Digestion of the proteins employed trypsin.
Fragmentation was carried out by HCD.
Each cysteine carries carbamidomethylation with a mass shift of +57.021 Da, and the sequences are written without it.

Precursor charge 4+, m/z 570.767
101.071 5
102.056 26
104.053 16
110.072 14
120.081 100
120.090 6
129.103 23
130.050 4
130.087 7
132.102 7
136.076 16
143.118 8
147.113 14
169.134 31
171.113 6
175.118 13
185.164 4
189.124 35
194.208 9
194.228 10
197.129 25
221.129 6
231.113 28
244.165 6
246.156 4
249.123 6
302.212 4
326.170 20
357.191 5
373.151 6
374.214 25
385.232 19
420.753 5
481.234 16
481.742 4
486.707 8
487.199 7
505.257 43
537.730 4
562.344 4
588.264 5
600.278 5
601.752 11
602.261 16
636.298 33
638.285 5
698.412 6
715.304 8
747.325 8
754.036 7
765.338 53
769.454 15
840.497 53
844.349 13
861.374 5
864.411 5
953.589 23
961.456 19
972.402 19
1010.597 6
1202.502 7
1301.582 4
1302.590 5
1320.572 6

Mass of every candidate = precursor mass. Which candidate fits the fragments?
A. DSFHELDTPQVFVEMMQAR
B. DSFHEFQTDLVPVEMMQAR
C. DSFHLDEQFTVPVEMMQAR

C, peptide DSFHLDEQFTVPVEMMQAR.

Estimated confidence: 99%
Peaks accounted for: imm. Q (101.071), imm. E (102.056), imm. M (104.053), imm. H (110.072), imm. F (120.081), int. VP-CO (169.134), y1 (175.118), int. VP (197.129), int. FT-CO (221.129), int. FT-H2O (231.113), y2 (246.156), int. FT (249.123), int. PVE (326.170), y3-NH3 (357.191), y3 (374.214), y8(2+) (481.234), b8(2+) (486.707), b4 (487.199), y4 (505.257), b5 (600.278), b10-H2O(2+) (601.752), y5 (636.298), b6 (715.304), y6-H2O (747.325), y6 (765.338), b7 (844.349), y7 (864.411), y8 (961.456), b8 (972.402), b10-H2O (1202.502), b11-H2O (1301.582), b11-H2O iso1 (1302.590)